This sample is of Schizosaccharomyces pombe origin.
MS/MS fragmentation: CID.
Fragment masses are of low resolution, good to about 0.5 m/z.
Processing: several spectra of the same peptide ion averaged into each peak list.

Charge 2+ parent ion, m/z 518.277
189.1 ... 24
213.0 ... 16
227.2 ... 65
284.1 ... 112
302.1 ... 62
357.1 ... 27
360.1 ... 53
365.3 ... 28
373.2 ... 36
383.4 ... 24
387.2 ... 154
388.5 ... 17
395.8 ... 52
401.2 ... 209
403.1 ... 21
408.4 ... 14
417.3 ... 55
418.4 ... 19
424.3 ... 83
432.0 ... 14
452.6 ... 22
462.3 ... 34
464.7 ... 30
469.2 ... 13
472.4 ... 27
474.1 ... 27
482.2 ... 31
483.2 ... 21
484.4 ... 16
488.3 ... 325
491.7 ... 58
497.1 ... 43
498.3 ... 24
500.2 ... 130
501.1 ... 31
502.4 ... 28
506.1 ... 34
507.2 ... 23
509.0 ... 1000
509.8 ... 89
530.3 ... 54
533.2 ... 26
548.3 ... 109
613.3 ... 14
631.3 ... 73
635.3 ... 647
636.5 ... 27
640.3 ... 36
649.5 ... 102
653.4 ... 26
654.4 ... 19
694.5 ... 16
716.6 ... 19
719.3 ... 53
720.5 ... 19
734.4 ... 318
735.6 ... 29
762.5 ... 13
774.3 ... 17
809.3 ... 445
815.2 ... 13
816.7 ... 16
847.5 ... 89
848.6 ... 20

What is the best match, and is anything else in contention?
STIVFTPDR
Estimated probability: 99%

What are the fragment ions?
b2 189.1; b3-H2O 284.1; b3 302.1; a4 373.2; y3 387.2; b4 401.2; y7++ 424.3; y4 488.3; precursor-H2O++ 509.0; b5-H2O 530.3; b5 548.3; b6-H2O 631.3; y5 635.3; b6 649.5; y6 734.4; y6 isotope 735.6; y7 847.5; y7 isotope 848.6